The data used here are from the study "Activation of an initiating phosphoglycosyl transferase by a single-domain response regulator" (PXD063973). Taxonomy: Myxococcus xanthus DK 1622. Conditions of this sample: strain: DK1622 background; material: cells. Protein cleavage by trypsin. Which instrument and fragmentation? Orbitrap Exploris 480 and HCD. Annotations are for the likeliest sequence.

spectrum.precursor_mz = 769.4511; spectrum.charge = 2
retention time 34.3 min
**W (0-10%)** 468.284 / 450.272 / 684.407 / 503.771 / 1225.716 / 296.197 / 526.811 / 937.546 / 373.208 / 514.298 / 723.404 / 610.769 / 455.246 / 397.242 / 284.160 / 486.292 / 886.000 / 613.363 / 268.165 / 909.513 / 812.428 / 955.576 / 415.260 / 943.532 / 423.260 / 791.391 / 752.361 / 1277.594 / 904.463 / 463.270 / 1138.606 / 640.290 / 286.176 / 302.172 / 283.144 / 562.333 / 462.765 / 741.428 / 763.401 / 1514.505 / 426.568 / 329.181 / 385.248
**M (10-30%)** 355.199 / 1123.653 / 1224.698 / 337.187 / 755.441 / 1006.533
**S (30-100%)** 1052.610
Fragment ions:
mz,ion
514.298,y4
613.363,y5 +V
684.407,y6 +A
755.441,y7 +A
1052.610,y10 +PSL
526.811,y10(2+)
1123.653,y11 +A
562.333,y11(2+)
1224.698,y12 +T
415.260,b4
486.292,b5 +A
937.546,y9-H2O
296.197,b3-H2O
397.242,b4-H2O
468.284,b5-H2O
268.165,int(LTA-H2O)
284.160,int(SLT-H2O)
286.176,int(LTA)
302.172,int(SLT)
373.208,int(SLTA)
Match: LSLTAPSLAAVERLP - very high
PTMs: none | Formula: C69H120N18O21 | Calculated mass: 1536.8875 Da | Share of listed intensity explained: 61% | Bond coverage: 7 of 14 | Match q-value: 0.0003 | Protein match: Nucleoside triphosphate pyrophosphohydrolase (MXAN_4741, Q1D370) | Position in protein: 346-360 | Organism: Myxococcus xanthus | Measured neutral mass: 1536.888 Da